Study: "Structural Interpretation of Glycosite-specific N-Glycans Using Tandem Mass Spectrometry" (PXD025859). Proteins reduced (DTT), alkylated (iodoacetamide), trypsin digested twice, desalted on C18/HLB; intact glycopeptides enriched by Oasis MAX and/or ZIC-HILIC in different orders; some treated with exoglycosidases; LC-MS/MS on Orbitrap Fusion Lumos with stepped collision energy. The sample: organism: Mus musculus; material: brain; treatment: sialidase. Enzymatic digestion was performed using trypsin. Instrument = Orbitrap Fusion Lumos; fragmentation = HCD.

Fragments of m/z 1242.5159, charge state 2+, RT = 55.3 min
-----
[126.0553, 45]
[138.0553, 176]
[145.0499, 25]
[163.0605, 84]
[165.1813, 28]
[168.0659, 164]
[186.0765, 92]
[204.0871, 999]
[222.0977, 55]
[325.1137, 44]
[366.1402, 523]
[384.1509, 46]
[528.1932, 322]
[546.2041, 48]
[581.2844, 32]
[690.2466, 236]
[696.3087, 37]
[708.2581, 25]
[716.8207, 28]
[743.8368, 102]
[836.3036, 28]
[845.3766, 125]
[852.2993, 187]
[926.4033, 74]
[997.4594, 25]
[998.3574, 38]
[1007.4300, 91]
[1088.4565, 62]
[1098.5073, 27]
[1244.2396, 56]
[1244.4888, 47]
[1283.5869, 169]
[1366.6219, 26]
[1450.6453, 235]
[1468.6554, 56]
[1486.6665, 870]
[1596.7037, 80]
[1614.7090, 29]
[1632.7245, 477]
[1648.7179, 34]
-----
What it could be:
1) N[Glycan:HexNAc2Hex4Fuc1]ATGMEVGWYR (fairly confident)
Calculated mass: 2483.0044 Da
Mass error: +5.2 ppm
Matched intensity: 74%
Precursor neutral mass: 2483.017 Da
Order not fixed by the main ion series: N1-A2, G4-V7, G8-R11
Peak assignments:
ion	m/z
HexNAc oxonium	204.0871
Y1+	1486.6665
HexHexNAc oxonium	366.1402
Y1+Fuc+	1632.7245
Hex2HexNAc oxonium	528.1932
HexNAc fragment oxonium	138.0553
Y0+	1283.5869
HexNAc-2H2O oxonium	168.0659
Y2++	845.3766
Y1++	743.8368
HexNAc-H2O oxonium	186.0765
Y4++	1007.4300
Y3++	926.4033
Y5++	1088.4565
y4+	581.2844
y9+	1098.5073
y8+	997.4594